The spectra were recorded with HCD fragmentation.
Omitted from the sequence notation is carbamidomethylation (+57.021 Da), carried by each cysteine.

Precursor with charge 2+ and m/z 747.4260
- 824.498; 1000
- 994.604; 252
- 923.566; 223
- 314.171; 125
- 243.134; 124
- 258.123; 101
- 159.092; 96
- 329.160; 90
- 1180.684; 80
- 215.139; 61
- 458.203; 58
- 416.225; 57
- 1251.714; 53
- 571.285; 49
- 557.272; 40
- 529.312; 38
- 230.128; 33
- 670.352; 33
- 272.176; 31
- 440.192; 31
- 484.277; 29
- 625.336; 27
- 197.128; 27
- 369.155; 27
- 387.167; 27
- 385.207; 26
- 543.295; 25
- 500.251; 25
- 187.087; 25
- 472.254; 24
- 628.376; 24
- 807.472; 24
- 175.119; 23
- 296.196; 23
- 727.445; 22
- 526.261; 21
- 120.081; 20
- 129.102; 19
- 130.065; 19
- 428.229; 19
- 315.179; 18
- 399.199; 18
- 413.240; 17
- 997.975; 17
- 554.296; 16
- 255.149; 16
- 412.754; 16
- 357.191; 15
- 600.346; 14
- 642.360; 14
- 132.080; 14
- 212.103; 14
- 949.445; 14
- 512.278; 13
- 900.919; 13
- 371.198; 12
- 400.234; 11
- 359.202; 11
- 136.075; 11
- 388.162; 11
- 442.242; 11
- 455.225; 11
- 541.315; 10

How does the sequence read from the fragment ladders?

Precursor (2+) at m/z 747.4260: neutral mass 1492.837 Da.

We read the y series from the C-terminus, starting from water plus a proton (19.018):
y1 175.119: +156.101 = R
y3 359.202: +184.083 = a gap consistent with P + S
y4 416.225: +57.023 = G
y5 529.312: +113.087 = L/I
y6 628.376: +99.064 = V
y7 727.445: +99.069 = V
y8 824.498: +97.053 = P
y9 923.566: +99.068 = V
y10 994.604: +71.038 = A
y11 1180.684: +186.080 = W
y12 1251.714: +71.030 = A
Gap between the last y ion and the whole peptide (MH+): 242.13 = a gap consistent with E + L/I, or K + N

b ions read from the N-terminal end; the starting point is a proton (1.007):
b2 243.134: +242.127 = a gap consistent with E + L/I, or K + N
b3 314.171: +71.037 = A
b4 500.251: +186.080 = W
b5 571.285: +71.034 = A
b6 670.352: +99.067 = V

What the steps support is [gap 242.127]AWAVPVVLG[gap 184.083]R; they leave the rest open. Each L may be isoleucine.

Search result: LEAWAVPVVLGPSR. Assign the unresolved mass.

242.127: LE, 242.127 by calculation
184.083: PS, 184.085 by calculation
The whole peptide comes to 1492.840 Da, against 1492.837 measured.

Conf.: secure, 99%
Assigned peaks:
y1: 175.119
y3: 359.202
y4: 416.225
y5: 529.312
y6: 628.376
y7: 727.445
y8: 824.498
y8^2: 412.754
y9: 923.566
y10: 994.604
y11: 1180.684
y12: 1251.714
b2: 243.134
b3: 314.171
b4: 500.251
b5: 571.285
b6: 670.352
y4-NH3: 399.199
y5-NH3: 512.278
y8-NH3: 807.472
a2: 215.139
a4: 472.254
a5: 543.295
a6: 642.360
int. VP: 197.128
int. AW-CO: 230.128
int. AW: 258.123
int. VPV: 296.196
int. AWA: 329.160
int. WAV: 357.191
int. EAW-H2O: 369.155
int. EAW: 387.167
int. AWAV: 428.229
int. EAWA: 458.203
imm. W: 159.092